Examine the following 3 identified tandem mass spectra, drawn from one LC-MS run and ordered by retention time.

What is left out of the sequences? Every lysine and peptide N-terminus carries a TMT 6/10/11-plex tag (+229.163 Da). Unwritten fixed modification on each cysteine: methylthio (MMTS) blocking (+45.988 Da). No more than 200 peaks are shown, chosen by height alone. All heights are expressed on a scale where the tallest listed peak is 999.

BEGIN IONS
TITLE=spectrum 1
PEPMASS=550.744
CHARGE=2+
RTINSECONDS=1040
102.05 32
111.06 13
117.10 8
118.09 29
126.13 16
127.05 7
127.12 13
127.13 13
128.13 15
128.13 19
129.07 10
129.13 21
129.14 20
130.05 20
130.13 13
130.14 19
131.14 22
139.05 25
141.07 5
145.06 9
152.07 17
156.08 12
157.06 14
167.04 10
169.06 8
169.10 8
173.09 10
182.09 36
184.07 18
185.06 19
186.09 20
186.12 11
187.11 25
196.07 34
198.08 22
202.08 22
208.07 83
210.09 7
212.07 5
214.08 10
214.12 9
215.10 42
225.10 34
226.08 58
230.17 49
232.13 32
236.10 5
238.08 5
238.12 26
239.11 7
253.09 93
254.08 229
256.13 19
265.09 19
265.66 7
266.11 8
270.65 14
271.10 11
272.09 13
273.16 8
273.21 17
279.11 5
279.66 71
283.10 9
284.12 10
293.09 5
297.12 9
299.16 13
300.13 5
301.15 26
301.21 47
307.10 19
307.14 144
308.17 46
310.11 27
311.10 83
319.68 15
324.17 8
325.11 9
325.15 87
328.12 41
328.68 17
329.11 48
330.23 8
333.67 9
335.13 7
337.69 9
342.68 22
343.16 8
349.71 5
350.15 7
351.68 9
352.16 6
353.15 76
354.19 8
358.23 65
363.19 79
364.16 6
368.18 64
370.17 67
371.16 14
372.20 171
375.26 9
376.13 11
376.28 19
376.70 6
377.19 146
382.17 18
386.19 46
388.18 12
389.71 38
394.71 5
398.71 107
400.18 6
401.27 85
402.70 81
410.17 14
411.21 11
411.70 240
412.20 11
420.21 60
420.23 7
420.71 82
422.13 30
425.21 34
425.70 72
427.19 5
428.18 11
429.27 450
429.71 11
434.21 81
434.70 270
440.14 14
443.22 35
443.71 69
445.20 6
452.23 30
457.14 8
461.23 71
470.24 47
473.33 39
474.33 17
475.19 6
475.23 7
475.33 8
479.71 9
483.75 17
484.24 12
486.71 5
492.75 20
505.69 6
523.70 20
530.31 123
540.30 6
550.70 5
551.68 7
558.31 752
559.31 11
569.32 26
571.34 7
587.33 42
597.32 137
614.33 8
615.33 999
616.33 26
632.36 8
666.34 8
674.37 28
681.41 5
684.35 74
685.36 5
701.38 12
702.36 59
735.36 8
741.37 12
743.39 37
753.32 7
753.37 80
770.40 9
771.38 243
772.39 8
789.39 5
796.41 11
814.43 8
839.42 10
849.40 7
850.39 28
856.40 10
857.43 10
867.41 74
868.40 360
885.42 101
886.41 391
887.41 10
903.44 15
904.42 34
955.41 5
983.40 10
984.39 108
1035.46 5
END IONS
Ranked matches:
  AGAEGSS[Phospho]NV, highly likely, 90%
  AGAEGS[Phospho]SNV, less likely, 5%
The peaks do not settle the modification site.
Marked peaks (best match):
- Imm-E, 102.05
- y1, 118.09
- tag reporter, 126.13
- tag reporter, 127.12
- tag reporter, 127.13
- tag reporter, 128.13
- tag reporter, 128.13
- tag reporter, 129.13
- tag reporter, 129.14
- tag reporter, 130.13
- tag reporter, 130.14
- tag reporter, 131.14
- y2-H2O, 214.12
- y2-NH3, 215.10
- tag ion, 230.17
- y2, 232.13
- a1, 273.21
- y3-H3PO4, 301.15
- b1, 301.21
- a2, 330.23
- b2, 358.23
- y4-H3PO4, 388.18
- a3, 401.27
- b3, 429.27
- y5-H3PO4, 445.20
- a4, 530.31
- b4-H2O, 540.30
- b4, 558.31
- b4 isotope, 559.31
- a5, 587.33
- b5-H2O, 597.32
- b5, 615.33
- b5 isotope, 616.33
- a6, 674.37
- b6-H2O, 684.35
- b6-H2O isotope, 685.36
- b6, 702.36
- b7-H3PO4, 771.38
- b7-H3PO4 isotope, 772.39
- b8-H3PO4, 885.42
- a8, 955.41
- b8, 983.40

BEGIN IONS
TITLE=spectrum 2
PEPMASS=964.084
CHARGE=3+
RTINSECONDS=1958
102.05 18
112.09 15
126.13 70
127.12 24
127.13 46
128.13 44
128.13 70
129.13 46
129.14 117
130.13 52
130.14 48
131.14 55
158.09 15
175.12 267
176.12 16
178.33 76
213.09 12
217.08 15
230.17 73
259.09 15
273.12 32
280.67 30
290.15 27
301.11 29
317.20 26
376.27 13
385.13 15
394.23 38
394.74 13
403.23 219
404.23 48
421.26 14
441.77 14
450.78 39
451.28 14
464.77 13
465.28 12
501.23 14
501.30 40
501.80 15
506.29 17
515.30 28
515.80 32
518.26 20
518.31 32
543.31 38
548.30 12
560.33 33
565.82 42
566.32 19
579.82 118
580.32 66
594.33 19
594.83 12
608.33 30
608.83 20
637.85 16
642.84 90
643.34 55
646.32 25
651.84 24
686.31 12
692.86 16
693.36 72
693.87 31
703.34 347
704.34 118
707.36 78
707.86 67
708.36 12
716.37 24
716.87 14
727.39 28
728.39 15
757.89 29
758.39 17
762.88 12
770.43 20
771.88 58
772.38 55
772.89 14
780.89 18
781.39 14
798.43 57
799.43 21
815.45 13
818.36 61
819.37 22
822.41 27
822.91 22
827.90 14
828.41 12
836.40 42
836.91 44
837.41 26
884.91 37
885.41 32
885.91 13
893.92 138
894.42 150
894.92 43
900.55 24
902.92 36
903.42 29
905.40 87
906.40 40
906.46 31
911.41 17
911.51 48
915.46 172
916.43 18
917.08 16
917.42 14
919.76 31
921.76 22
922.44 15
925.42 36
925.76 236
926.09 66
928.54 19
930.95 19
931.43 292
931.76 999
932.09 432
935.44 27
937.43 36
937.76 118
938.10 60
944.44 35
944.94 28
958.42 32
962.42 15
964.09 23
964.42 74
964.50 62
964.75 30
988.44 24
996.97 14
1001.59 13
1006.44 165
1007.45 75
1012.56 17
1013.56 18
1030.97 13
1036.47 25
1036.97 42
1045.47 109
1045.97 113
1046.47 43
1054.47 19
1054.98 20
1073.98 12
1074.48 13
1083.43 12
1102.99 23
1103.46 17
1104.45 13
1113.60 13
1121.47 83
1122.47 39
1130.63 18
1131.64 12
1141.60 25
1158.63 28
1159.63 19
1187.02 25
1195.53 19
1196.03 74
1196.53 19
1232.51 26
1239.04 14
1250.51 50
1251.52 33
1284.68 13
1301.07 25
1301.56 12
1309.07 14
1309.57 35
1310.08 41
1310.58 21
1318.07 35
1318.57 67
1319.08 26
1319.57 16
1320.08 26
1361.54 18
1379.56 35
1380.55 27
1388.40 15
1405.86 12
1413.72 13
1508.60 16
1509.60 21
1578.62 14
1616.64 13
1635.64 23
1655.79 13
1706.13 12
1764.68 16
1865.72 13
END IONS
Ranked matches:
  SSRPSALTEGS[Phospho]EEEDTSDGGADIDR, almost certain, 99%
Marked peaks:
- Imm-E, 102.05
- Imm-R-NH3, 112.09
- tag reporter, 126.13
- tag reporter, 127.12
- tag reporter, 127.13
- tag reporter, 128.13
- tag reporter, 128.13
- tag reporter, 129.13
- tag reporter, 129.14
- tag reporter, 130.13
- tag reporter, 130.14
- tag reporter, 131.14
- y1-NH3, 158.09
- y1, 175.12
- y1 isotope, 176.12
- DT internal, 217.08
- tag ion, 230.17
- EE internal, 259.09
- y2-NH3, 273.12
- b3++, 280.67
- y2, 290.15
- DGGA internal, 301.11
- b1, 317.20
- y3, 403.23
- y3 isotope, 404.23
- b7++, 464.77
- b7++ isotope, 465.28
- y4-NH3, 501.23
- b8-H2O++, 506.29
- b8++, 515.30
- b8++ isotope, 515.80
- y4, 518.26
- b3-NH3, 543.31
- b3, 560.33
- b9++, 579.82
- b9++ isotope, 580.32
- b10++, 608.33
- b10++ isotope, 608.83
- b11-H3PO4++, 642.84
- b11-H3PO4++ isotope, 643.34
- y6, 646.32
- y7-NH3, 686.31
- y7, 703.34
- y7 isotope, 704.34
- b12-H3PO4++, 707.36
- b12-H3PO4++ isotope, 707.86
- b12-H3PO4++ 2nd isotope, 708.36
- b5-NH3, 727.39
- b5-NH3 isotope, 728.39
- b13-H3PO4++, 771.88
- b13-H3PO4++ isotope, 772.38
- b13-H3PO4++ 2nd isotope, 772.89
- b6-NH3, 798.43
- b6-NH3 isotope, 799.43
- b6, 815.45
- y8, 818.36
- y8 isotope, 819.37
- b14-H3PO4++, 836.40
- b14-H3PO4++ isotope, 836.91
- b14-H3PO4++ 2nd isotope, 837.41
- b15-H3PO4++, 893.92
- b15-H3PO4++ isotope, 894.42
- b15-H3PO4++ 2nd isotope, 894.92
- a7, 900.55
- y9, 905.40
- y9 isotope, 906.40
- b7-NH3, 911.51
- b7, 928.54
- prec-H3PO4+++, 931.43
- b16-H3PO4++, 944.44
- b16-H3PO4++ isotope, 944.94
- prec-NH3+++, 958.42
- prec+++, 964.09
- prec+++ isotope, 964.42
- prec+++ 2nd isotope, 964.75
- y10, 1006.44
- y10 isotope, 1007.45
- b8-NH3, 1012.56
- b8-NH3 isotope, 1013.56
- b18-H3PO4++, 1045.47
- b18-H3PO4++ isotope, 1045.97
- b18-H3PO4++ 2nd isotope, 1046.47
- b19-H3PO4++, 1073.98
- b19-H3PO4++ isotope, 1074.48
- y11-H2O, 1103.46
- y11-NH3, 1104.45
- y11, 1121.47
- y11 isotope, 1122.47
- a9, 1130.63
- a9 isotope, 1131.64
- b9-NH3, 1141.60
- b9, 1158.63
- b9 isotope, 1159.63
- b22-H3PO4++, 1195.53
- y12-H2O, 1232.51
- y12, 1250.51
- y12 isotope, 1251.52
- b11-H3PO4, 1284.68
- b24-H3PO4++, 1309.57
- b24-H3PO4++ isotope, 1310.08
- b24-H3PO4++ 2nd isotope, 1310.58
- y13-H2O, 1361.54
- y13, 1379.56
- y13 isotope, 1380.55
- b12-H3PO4, 1413.72
- y14, 1508.60
- y14 isotope, 1509.60

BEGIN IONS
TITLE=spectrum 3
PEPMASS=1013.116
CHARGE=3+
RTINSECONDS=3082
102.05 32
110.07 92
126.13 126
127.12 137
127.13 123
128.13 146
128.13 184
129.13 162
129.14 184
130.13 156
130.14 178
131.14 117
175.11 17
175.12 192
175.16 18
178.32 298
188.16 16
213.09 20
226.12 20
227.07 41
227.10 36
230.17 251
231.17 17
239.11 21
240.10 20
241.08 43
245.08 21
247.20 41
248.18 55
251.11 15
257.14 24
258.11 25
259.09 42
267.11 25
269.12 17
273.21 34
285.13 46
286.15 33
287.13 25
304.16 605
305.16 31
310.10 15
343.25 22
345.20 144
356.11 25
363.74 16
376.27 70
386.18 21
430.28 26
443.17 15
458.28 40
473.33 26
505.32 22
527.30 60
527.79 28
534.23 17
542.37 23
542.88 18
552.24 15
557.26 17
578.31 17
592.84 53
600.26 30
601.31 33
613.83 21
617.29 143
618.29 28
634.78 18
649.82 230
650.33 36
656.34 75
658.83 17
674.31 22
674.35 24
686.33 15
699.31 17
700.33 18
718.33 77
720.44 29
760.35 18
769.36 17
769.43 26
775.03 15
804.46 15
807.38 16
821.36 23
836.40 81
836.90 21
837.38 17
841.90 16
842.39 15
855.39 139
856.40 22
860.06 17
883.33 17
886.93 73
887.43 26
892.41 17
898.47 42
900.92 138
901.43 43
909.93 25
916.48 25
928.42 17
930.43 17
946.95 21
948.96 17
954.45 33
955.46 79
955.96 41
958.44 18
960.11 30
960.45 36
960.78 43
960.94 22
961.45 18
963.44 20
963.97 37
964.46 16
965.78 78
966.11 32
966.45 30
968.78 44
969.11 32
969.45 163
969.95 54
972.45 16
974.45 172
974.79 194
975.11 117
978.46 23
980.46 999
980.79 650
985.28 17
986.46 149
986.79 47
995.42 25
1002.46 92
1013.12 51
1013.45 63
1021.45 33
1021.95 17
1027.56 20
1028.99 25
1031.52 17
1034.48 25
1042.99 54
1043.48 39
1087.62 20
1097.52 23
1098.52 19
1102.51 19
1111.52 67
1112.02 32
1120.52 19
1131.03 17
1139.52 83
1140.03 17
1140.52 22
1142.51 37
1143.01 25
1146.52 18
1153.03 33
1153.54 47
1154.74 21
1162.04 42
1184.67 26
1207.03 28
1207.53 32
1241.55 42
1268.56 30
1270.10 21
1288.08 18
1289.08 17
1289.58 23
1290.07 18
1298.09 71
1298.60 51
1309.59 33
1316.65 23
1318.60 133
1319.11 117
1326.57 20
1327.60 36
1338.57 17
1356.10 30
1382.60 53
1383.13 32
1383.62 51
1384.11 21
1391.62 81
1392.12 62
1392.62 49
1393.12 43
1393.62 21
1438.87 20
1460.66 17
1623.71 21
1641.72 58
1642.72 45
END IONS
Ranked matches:
  N[Deamidated]LS[Phospho]ELEREDSTANEHFHTPTDER, highly likely, 90%
Marked peaks:
- Imm-E, 102.05
- Imm-H, 110.07
- tag reporter, 126.13
- tag reporter, 127.12
- tag reporter, 127.13
- tag reporter, 128.13
- tag reporter, 128.13
- tag reporter, 129.13
- tag reporter, 129.14
- tag reporter, 130.13
- tag reporter, 130.14
- tag reporter, 131.14
- y1, 175.12
- ED-H2O internal, 227.07
- tag ion, 230.17
- tag ion isotope, 231.17
- HT internal, 239.11
- ED internal, 245.08
- HF-CO internal, 257.14
- EH internal, 267.11
- HF internal, 285.13
- y2-H2O, 286.15
- y2-NH3, 287.13
- y2, 304.16
- y2 isotope, 305.16
- b1, 345.20
- FHT internal, 386.18
- a2, 430.28
- PTDE internal, 443.17
- b2, 458.28
- b3-H3PO4, 527.30
- b7-H3PO4++, 527.79
- y5-NH3, 600.26
- y5, 617.29
- y5 isotope, 618.29
- y10++, 634.78
- b9-H3PO4++, 649.82
- b9-H3PO4++ isotope, 650.33
- b4-H3PO4, 656.34
- y6-H2O, 700.33
- y6, 718.33
- b5-H3PO4, 769.43
- y14++, 821.36
- b13-H3PO4++, 836.40
- b13-H3PO4++ isotope, 836.90
- y7-H2O, 837.38
- y7, 855.39
- y7 isotope, 856.40
- b6-H3PO4, 898.47
- b14-H3PO4++, 900.92
- b14-H3PO4++ isotope, 901.43
- b15-H3PO4++, 969.45
- b15-H3PO4++ isotope, 969.95
- prec-H3PO4+++, 980.46
- prec-H3PO4+++ isotope, 980.79
- y8, 1002.46
- prec+++, 1013.12
- prec+++ isotope, 1013.45
- y17++, 1021.45
- y17++ isotope, 1021.95
- b16-H3PO4++, 1042.99
- b16-H3PO4++ isotope, 1043.48
- b17-H3PO4++, 1111.52
- b17-H3PO4++ isotope, 1112.02
- y9, 1139.52
- y9 isotope, 1140.52
- y19++, 1142.51
- y19++ isotope, 1143.01
- b18-H3PO4++, 1162.04
- y20++, 1207.03
- y20++ isotope, 1207.53
- y21-H3PO4++, 1241.55
- y10, 1268.56
- y22-H3PO4++, 1298.09
- y22-H3PO4++ isotope, 1298.60
- b21-H3PO4++, 1318.60
- b21-H3PO4++ isotope, 1319.11
- y22-NH3++, 1338.57
- y11, 1382.60
- b22-H3PO4++, 1383.13
- b22-H3PO4++ isotope, 1383.62
- b22-H3PO4++ 2nd isotope, 1384.11
- y14-H2O, 1623.71
- y14, 1641.72
- y14 isotope, 1642.72

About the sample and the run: The sample is from Mus musculus. Experimental condition: strain: C57BL/6J; material: quadriceps muscle; extract: TiO2 phosphopeptide enrichment (acetyl-lysine flow-through); sex: female; mixed groups: young, aged, aged + Corylin, pooled reference. The protease here was trypsin. Recorded on Orbitrap Fusion Lumos.